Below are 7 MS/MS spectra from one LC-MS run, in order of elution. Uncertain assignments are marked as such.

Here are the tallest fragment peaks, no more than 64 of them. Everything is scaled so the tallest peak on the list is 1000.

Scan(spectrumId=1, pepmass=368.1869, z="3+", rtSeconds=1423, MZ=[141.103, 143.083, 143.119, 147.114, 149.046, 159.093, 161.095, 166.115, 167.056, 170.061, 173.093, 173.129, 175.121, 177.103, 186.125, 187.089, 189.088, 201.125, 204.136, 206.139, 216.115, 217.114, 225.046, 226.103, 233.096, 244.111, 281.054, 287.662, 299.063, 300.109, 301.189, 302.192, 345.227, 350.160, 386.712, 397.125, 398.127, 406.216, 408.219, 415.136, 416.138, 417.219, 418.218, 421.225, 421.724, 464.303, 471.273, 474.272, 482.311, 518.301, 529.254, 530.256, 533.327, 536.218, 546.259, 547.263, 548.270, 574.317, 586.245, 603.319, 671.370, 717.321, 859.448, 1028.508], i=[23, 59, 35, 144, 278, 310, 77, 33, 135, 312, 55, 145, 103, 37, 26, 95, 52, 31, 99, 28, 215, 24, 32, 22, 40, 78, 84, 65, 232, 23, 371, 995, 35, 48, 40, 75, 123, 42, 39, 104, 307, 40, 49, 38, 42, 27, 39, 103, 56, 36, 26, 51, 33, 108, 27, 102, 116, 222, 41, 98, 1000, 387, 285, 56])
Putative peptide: GWSTPPK[Methyl]C[Carbamidomethyl]R
Certainty: 85%
Annotated peaks:
159.093: immonium W
175.121: y1
216.115: a2
244.111: b2
287.662: y4++
386.712: y6++
421.225: y7-H2O++
574.317: y4
671.370: y5
859.448: y7
1028.508: y8-NH3

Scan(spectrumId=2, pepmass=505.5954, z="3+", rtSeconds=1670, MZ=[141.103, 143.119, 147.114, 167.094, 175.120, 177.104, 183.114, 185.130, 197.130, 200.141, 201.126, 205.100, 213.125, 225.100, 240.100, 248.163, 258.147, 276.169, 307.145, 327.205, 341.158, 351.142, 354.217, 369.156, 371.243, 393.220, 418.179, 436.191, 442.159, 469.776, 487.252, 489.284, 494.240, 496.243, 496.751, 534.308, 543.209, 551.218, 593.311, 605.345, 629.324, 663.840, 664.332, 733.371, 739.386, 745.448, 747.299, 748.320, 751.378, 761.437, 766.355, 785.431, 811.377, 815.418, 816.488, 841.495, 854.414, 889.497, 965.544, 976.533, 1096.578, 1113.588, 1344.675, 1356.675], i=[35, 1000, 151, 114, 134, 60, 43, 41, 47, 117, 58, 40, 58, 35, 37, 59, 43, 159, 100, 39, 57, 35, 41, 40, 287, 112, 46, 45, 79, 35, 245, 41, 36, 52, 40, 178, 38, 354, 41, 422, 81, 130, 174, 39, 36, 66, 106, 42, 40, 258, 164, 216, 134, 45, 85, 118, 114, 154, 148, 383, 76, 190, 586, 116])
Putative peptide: [Carbamidomethyl]-LSGSHSQGVAYPVR
Certainty: 50%
Alternative assignments: LSGSH[Carbamidomethyl]SQGVAYPVR (prob. 15%)
Positional isomers that this scan does not fully resolve.
Annotated peaks for the leading candidate:
143.119: a1
175.120: y1
197.130: int PV
225.100: int SH
258.147: b2
354.217: y3-NH3
369.156: int SGSH
371.243: y3
534.308: y4
605.345: y5
629.324: y12++
663.840: y13-H2O++
664.332: y13-NH3++
761.437: y7
811.377: b8
889.497: y8
976.533: y9
1113.588: y10
1344.675: y13

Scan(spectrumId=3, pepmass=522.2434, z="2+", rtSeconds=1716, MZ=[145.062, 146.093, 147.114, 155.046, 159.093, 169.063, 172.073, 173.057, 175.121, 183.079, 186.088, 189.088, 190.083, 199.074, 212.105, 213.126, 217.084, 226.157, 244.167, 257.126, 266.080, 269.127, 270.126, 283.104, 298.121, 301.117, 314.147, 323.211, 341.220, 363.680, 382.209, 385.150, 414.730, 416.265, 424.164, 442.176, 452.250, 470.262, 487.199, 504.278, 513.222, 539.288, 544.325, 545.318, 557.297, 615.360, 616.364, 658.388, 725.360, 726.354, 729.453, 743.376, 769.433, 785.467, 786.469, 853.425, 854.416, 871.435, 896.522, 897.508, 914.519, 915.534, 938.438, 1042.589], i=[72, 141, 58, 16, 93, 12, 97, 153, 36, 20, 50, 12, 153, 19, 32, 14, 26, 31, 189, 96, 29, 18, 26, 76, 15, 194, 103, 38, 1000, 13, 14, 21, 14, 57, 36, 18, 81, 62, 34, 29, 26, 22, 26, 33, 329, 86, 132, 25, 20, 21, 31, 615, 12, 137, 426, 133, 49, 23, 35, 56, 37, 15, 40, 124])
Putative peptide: N[Deamidated]GQWSEPPK
Certainty: 98%
Annotated peaks:
145.062: a2
147.114: y1
155.046: b2-H2O
159.093: immonium W
173.057: b2
186.088: int GQ
189.088: int SE-CO
199.074: int SE-H2O
217.084: int SE
226.157: y2-H2O
244.167: y2
283.104: b3-H2O
301.117: b3
323.211: y3-H2O
341.220: y3
363.680: y6-NH3++
452.250: y4-H2O
470.262: y4
487.199: b4
539.288: y5-H2O
557.297: y5
725.360: y6-H2O
726.354: y6-NH3
743.376: y6
853.425: y7-H2O
854.416: y7-NH3
871.435: y7

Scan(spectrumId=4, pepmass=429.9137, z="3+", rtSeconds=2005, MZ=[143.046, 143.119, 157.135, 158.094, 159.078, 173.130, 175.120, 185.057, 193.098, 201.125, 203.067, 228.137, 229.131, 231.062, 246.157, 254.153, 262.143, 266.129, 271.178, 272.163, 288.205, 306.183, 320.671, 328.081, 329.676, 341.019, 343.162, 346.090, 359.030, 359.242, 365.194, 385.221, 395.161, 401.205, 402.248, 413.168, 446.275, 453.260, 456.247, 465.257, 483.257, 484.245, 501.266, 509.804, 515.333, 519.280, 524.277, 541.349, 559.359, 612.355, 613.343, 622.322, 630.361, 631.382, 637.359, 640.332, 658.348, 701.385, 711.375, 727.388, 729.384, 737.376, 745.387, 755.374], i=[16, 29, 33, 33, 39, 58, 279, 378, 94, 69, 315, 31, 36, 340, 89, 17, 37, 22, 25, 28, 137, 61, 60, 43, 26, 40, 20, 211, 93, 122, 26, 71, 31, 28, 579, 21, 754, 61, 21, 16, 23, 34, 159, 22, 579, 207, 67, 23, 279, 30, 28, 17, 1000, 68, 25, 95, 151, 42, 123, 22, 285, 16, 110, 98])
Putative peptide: EKETK[Acetyl]ALSLAR
Certainty: 85%
Annotated peaks:
143.119: immonium K(ac)
158.094: y1-NH3
175.120: y1
229.131: y2-NH3
246.157: y2
254.153: int ALS-H2O
271.178: y5-H2O++
272.163: int ALS
320.671: b5-H2O++
329.676: b5++
359.242: y3
365.194: b6++
401.205: int ETK[Acetyl]
446.275: y4
456.247: b8-H2O++
465.257: b8++
541.349: y5-H2O
559.359: y5
640.332: b5-H2O
658.348: b5
701.385: a6
711.375: b6-H2O
729.384: b6

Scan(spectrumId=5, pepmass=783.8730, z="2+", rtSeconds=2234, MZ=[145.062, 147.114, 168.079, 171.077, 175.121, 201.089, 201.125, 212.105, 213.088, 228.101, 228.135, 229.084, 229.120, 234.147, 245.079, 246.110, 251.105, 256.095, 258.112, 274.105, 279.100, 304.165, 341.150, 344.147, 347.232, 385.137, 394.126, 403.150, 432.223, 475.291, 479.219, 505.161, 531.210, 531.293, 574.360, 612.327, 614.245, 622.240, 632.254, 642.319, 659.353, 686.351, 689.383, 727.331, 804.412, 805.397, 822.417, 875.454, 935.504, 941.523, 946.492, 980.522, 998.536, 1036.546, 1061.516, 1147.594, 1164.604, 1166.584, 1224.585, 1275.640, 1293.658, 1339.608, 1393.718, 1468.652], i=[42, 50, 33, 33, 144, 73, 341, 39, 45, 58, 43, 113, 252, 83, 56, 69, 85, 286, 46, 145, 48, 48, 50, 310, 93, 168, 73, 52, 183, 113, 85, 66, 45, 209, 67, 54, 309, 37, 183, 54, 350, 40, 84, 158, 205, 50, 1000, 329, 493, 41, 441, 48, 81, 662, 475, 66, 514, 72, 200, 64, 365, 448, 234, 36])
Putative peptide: [Carbamidomethyl]-DTEQTLYQVQER
Certainty: 70%
Annotated peaks:
145.062: a1
175.121: y1
228.135: int QV
246.110: a2
256.095: b2-H2O
258.112: int EQ
274.105: b2
304.165: y2
385.137: b3-H2O
403.150: b3
432.223: y3
531.210: b4
531.293: y4
614.245: b5-H2O
632.254: b5
642.319: y5-NH3
659.353: y5
727.331: b6-H2O
804.412: y6-H2O
805.397: y6-NH3
822.417: y6
935.504: y7
1036.546: y8
1147.594: y9-NH3
1164.604: y9
1275.640: y10-H2O
1293.658: y10

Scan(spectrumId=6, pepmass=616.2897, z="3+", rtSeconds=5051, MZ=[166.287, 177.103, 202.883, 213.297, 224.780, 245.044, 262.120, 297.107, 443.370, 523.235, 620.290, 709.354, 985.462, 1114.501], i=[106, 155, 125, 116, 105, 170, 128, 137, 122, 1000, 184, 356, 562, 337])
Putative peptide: [Carbamidomethyl]-FGFNPLEFENFSWR
Certainty: 40%
Annotated peaks:
177.103: a1
262.120: b2
523.235: b4
620.290: b5
709.354: y5
985.462: y7
1114.501: y8

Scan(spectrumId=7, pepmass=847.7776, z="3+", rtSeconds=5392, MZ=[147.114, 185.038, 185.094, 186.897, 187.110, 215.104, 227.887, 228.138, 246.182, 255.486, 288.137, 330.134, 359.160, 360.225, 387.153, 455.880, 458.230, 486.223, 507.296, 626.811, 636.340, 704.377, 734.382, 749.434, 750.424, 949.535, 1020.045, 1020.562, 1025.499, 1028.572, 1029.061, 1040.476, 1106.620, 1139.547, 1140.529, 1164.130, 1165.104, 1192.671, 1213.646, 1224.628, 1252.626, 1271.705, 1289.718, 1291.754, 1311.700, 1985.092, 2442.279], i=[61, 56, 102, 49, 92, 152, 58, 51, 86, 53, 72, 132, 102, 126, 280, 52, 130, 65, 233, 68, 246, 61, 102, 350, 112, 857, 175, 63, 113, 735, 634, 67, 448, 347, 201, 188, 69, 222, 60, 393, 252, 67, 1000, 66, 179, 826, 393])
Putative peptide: unknown

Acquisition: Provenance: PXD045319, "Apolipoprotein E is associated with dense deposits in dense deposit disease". The sample material stems from Homo sapiens. FFPE kidney sections; glomeruli laser-microdissected, heat-extracted in Tris/zwittergent, reduced (TCEP), alkylated, trypsin/LysC digested; nanoLC C18 80-min gradient, DDA on Orbitrap Exploris 480 or Q Exactive HF. Sample conditions: material: laser-microdissected glomeruli (FFPE kidney biopsy); clinical group: C3 glomerulonephritis. Digestion: trypsin.